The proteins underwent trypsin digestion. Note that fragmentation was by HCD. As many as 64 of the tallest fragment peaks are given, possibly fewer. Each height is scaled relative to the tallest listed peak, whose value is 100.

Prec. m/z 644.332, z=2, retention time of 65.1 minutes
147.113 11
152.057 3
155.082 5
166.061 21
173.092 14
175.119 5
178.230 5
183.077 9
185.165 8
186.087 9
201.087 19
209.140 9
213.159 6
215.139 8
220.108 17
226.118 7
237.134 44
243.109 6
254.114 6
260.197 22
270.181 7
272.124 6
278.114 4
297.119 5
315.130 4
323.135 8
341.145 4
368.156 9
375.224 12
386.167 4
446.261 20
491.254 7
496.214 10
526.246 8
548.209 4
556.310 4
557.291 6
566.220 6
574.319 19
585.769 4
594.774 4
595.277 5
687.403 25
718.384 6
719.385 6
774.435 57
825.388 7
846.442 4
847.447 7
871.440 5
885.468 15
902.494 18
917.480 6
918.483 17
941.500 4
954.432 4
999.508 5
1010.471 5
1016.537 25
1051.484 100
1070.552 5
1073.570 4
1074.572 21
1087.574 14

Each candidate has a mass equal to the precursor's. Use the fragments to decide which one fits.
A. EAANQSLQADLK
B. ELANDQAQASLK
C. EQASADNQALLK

A = EAANQSLQADLK.

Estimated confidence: confident, 99%
Annotated peaks: {"y1": 147.113, "a2": 173.092, "b2-18": 183.077, "AN internal": 186.087, "b2": 201.087, "NQ internal": 243.109, "b3-18": 254.114, "y2": 260.197, "b3": 272.124, "QAD internal": 315.130, "b4-18": 368.156, "y3": 375.224, "b4": 386.167, "y4": 446.261, "b5-18": 496.214, "y5-18": 556.310, "y5-17": 557.291, "y5": 574.319, "y6": 687.403, "y7": 774.435, "y8-17": 885.468, "y8": 902.494, "y9-17": 999.508, "y9": 1016.537, "y10-17": 1070.552, "y10": 1087.574}